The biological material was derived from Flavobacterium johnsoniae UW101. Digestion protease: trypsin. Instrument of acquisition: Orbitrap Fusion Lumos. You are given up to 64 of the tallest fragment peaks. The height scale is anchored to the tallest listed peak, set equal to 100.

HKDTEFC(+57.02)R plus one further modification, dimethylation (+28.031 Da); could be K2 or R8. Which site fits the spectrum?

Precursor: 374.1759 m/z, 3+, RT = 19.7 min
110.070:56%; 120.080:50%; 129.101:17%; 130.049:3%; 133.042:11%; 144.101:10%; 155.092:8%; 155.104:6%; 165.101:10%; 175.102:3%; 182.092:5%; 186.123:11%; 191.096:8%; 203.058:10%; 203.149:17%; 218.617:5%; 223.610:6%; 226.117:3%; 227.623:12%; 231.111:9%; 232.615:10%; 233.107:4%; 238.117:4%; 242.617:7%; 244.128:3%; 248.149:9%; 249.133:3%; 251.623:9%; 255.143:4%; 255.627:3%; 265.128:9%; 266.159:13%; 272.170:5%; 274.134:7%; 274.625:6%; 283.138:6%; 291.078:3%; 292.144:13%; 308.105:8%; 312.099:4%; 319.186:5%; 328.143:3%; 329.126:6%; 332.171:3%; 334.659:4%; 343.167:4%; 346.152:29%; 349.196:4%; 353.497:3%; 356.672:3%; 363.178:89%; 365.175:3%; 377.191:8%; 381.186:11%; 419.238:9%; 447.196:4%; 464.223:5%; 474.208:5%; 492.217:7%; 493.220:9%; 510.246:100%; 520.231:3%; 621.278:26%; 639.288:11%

The position is R8, as in HKDTEFC(+57.02)R(+28.03). y1 at 203.149, y2 at 363.178 and y3 at 510.246 can be matched with the modification on R8, but not with it on K2.

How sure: 0.90
Fragment annotation: y3 at 510.246, y2 at 363.178, Imm-H at 110.070, Imm-F at 120.080, y2-NH3 at 346.152, y4-H2O at 621.278, y1 at 203.149, b2 at 266.159, y1-NH3 at 186.123, b3 at 381.186, y4 at 639.288, Imm-C(cam) at 133.042, b4-H2O++ at 232.615, b2-H2O at 248.149, y3-NH3 at 493.220, int(FC(+57.02)) at 308.105, b3++ at 191.096, b4-H2O at 464.223, y2++ at 182.092, b4-NH3++ at 233.107, b2-NH3 at 249.133, int(KD) at 244.128, y3++ at 255.627